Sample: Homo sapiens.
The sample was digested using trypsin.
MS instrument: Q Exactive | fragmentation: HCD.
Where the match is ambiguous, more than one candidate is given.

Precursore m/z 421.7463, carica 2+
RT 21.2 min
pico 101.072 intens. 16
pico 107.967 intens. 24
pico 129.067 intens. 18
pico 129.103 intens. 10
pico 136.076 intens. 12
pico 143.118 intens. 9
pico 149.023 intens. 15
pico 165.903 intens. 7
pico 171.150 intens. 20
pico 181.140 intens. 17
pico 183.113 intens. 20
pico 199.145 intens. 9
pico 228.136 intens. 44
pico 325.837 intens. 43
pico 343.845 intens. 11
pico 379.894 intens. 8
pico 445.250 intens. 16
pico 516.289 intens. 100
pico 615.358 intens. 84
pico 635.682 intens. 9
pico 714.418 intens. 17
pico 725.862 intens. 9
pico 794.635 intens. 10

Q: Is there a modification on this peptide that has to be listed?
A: Yes; a heavy SILAC label on R8.

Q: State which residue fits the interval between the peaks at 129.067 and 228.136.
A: For a gap of 99.069, the match is valine (V), with residue mass 99.068.

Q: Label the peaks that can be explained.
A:
a2: 101.07
b2: 129.07
Imm-Y: 136.08
internal-VV-CO: 171.15
y1: 181.14
internal-VV: 199.15
b3: 228.14
y3: 445.25
y4: 516.29
y5: 615.36
y6: 714.42

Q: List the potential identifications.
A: GAVVATYR(+6.02)
Probability: 99%
Close rivals: -

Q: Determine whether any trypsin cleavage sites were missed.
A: Missed cleavages: none.

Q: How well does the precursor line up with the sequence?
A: The calculated m/z comes out at 421.7449, for an error of +3.2 ppm.

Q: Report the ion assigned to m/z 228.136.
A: mz=228.136; ion=b3; description=the first 3 residues (GAV), charge 1+